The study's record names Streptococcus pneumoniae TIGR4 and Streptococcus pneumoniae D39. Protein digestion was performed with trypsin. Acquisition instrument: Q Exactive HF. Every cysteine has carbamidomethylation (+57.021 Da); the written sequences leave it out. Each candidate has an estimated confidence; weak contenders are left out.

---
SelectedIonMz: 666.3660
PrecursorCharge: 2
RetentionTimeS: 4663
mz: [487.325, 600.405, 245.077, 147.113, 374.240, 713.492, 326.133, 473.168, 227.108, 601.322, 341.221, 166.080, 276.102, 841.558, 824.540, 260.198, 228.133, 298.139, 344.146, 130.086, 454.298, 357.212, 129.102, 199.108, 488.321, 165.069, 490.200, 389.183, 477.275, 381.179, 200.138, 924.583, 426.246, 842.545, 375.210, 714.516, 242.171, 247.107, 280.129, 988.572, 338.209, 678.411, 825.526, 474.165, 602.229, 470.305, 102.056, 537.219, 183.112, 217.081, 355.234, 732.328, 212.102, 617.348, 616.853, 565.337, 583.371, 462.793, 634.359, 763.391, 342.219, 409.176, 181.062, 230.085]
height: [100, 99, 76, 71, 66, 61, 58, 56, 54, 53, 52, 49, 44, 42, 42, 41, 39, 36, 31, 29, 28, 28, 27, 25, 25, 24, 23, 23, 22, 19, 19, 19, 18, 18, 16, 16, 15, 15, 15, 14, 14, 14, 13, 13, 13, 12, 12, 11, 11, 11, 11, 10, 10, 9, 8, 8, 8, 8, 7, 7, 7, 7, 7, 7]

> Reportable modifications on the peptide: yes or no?
Yes, specifically oxidation on M4.

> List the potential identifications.
1) EDVM[Oxidation]QIILNIK [0.99]

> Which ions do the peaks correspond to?
* 147.11 = y1
* 260.20 = y2
* 374.24 = y3
* 487.33 = y4
* 600.41 = y5
* 713.49 = y6
* 841.56 = y7
* 245.08 = b2
* 344.15 = b3
* 732.33 = b6
* 129.10 = y1-H2O
* 130.09 = y1-NH3
* 357.21 = y3-NH3
* 470.31 = y4-NH3
* 924.58 = y8-CH4SO
* 326.13 = b3-H2O
* 473.17 = b4-H2O
* 102.06 = a1
* 217.08 = a2
* 200.14 = internal-LN-CO
* 228.13 = internal-LN
* 276.10 = internal-M[Oxidation]Q
* 341.22 = internal-ILN
* 355.23 = internal-QII
* 389.18 = internal-M[Oxidation]QI
* 490.20 = internal-DVM[Oxidation]Q

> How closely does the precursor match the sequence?
The computed m/z is 666.3656; the error is therefore +0.6 ppm.

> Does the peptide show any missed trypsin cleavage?
Count: 0.

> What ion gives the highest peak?
m/z 487.325 = y4; the last 4 residues (LNIK), charge 1+.